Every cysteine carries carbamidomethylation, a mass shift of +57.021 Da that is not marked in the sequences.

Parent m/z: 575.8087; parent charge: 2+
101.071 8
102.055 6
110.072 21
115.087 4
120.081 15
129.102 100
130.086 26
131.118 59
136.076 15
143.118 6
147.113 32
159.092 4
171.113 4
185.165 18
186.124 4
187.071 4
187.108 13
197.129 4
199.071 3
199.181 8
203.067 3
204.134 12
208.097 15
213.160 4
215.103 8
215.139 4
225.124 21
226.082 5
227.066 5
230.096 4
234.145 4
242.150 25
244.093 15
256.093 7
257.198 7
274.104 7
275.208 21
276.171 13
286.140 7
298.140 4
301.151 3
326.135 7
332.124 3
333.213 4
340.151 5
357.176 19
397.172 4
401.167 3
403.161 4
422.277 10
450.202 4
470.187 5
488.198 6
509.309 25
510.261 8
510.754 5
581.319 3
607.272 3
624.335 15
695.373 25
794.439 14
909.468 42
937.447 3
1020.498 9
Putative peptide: LQDVADSFKK
ID confidence: 99%
Competing matches: none found
Mods: none; Elemental formula: C51H83N13O17; Monoisotopic mass: 1149.6030 Da; Mass error: -0.1 ppm; Intensity explained: 67%; Cleavages seen: 8 of 9; Protein match: E3 SUMO-protein ligase RanBP2 (Ranbp2, Q9ERU9); Residues: 2262-2271; Protein's organism: Mus musculus
Identified fragments:
- 147.11: y1
- 275.21: y2
- 422.28: y3
- 509.31: y4
- 624.34: y5
- 695.37: y6
- 794.44: y7
- 909.47: y8
- 242.15: b2
- 357.18: b3
- 129.10: y1-H2O
- 130.09: y1-NH3
- 257.20: y2-H2O
- 1020.50: y9-NH3
- 510.75: y9-NH3^2+
- 225.12: b2-NH3
- 340.15: b3-NH3
- 510.26: b5-NH3
- 143.12: int. VA-CO
- 171.11: int. VA
- 187.07: int. AD
- 187.11: int. DV-CO
- 203.07: int. DS
- 215.10: int. DV
- 244.09: int. QD
- 256.09: int. ADS-H2O
- 274.10: int. ADS
- 276.17: int. FK
- 286.14: int. DVA
- 401.17: int. DVAD
- 101.07: immonium Q
- 120.08: immonium F

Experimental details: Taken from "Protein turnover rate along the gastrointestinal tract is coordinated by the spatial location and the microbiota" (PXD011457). Species of origin: Mus musculus. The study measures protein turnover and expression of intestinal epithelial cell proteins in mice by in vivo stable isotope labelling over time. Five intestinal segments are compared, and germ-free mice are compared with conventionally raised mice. Recorded for this sample: fraction: SAX fraction pH 11. Protease for the digest: trypsin. The experiment used HCD for fragmentation.